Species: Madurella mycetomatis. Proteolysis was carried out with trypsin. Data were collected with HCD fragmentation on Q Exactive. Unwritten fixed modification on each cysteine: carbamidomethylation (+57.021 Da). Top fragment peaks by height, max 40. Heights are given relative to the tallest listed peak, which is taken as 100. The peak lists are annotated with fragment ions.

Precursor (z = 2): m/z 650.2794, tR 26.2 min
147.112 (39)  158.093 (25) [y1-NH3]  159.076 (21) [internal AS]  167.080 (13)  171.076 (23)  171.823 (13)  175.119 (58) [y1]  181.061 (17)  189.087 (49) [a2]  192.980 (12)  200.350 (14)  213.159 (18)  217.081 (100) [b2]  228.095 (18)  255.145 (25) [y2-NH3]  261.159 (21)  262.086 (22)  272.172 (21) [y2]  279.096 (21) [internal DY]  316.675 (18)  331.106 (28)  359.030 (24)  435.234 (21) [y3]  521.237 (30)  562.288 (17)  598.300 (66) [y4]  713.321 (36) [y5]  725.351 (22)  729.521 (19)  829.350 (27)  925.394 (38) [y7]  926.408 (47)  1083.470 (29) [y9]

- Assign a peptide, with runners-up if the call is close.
  SEASPDDYYPR (confidence 0.99)

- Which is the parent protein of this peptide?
  RNA exonuclease 1 (MMYC01_210100, A0A175VPQ6), residues 171 to 181.

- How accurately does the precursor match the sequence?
  We calculate m/z 650.2780, so the error is +2.1 ppm.

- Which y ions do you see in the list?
  y1, y2, y3, y4, y5, y7 and y9.